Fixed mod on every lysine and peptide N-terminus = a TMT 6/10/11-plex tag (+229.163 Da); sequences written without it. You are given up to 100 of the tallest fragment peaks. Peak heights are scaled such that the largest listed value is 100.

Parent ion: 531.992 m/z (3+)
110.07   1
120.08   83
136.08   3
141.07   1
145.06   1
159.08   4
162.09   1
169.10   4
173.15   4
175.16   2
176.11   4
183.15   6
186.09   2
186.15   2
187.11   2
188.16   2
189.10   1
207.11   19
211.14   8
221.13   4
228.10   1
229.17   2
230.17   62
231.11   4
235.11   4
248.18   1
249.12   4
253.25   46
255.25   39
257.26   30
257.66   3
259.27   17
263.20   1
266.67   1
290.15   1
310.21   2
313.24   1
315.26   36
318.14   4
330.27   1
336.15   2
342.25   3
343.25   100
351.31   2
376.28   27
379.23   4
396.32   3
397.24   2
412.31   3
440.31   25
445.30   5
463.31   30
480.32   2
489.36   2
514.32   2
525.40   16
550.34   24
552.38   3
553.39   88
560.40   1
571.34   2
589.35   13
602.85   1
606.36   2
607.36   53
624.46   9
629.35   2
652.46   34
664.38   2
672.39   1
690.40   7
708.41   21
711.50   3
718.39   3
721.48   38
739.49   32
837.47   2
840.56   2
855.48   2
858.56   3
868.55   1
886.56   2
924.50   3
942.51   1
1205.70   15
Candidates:
1) IPLVSFTGSSK | secure, 99%
Calculated mass: 1592.9543 Da
Intensity explained: 78%
Cleavages seen: 10 of 10
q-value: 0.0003
Observed mass: 1592.954 Da
Interpreted peaks: y1 = 376.28, y2 = 463.31, y3 = 550.34, y4 = 607.36, y5 = 708.41, y6 = 855.48, y7 = 942.51, b1 = 343.25, b2 = 440.31, b3 = 553.39, b4 = 652.46, b5 = 739.49, b6 = 886.56, y2-H2O = 445.30, y3-H2O^2 = 266.67, y4-H2O = 589.35, y5-H2O = 690.40, y6-H2O = 837.47, y7-H2O = 924.50, b5-H2O = 721.48, b6-H2O = 868.55, a1 = 315.26, a2 = 412.31, a3 = 525.40, a4 = 624.46, a5 = 711.50, a6 = 858.56, internal TG-H2O = 141.07, internal GS = 145.06, internal TG = 159.08, internal VS-H2O = 169.10, internal PL-CO = 183.15, internal VS = 187.11, internal SF-CO = 207.11, internal PL = 211.14, internal FT-CO = 221.13, internal FT-H2O = 231.11, internal SF = 235.11, internal FT = 249.12, internal PLV = 310.21, internal SFT-H2O = 318.14, internal SFT = 336.15, internal PLVS = 397.24, Imm-F = 120.08, intact tag = 230.17

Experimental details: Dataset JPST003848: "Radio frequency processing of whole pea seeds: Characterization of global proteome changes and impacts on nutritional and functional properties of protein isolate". The sample was obtained from Lathyrus oleraceus subsp. oleraceus. Sample conditions: material: seed protein isolate. The protein sample was treated with trypsin for digestion. Spectra were acquired on Q Exactive.